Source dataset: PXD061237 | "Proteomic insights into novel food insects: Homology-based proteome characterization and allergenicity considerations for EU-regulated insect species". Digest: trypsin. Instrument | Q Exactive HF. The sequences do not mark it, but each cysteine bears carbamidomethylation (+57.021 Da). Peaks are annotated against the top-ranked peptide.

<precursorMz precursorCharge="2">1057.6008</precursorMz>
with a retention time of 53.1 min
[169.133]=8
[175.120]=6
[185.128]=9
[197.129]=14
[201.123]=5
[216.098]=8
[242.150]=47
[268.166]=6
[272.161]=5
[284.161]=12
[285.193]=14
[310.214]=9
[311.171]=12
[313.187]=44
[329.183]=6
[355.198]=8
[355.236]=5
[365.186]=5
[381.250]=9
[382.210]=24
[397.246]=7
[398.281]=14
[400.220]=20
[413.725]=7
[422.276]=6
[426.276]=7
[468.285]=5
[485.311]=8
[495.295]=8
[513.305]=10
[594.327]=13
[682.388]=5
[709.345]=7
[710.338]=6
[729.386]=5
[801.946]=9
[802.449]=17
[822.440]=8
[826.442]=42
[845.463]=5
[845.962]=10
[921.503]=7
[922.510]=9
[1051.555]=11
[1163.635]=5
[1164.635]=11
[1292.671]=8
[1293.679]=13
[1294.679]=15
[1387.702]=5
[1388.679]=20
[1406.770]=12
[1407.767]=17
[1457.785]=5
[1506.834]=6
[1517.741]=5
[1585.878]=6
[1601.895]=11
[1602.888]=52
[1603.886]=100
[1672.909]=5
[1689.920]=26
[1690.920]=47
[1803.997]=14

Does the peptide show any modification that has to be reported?
Negative.

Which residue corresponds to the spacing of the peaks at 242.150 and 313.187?
The match is alanine (A): gap 71.037, residue mass 71.037.

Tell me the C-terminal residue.
The residue is lysine (K).

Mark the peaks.
m/z 422.276: y3 +KFK
m/z 594.327: y5 +GD
m/z 709.345: y6 +D
m/z 822.440: y7 +L
m/z 921.503: y8 +V
m/z 1163.635: y10 +LE
m/z 1292.671: y11 +E
m/z 1601.895: y14 +PVI
m/z 242.150: b3 +AGL
m/z 313.187: b4 +A
m/z 426.276: b5 +L
m/z 513.305: b6 +S
m/z 495.295: b6-18
m/z 1803.997: b18-17
m/z 285.193: a4
m/z 485.311: a6
m/z 272.161: int ALS
m/z 284.161: int SPV
m/z 310.214: int PVI
m/z 355.236: int GLAL
m/z 397.246: int LSPV

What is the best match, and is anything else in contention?
1. AGLALSPVIELEVLDGDKFK [99%]

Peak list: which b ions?
b3, b4, b5 and b6.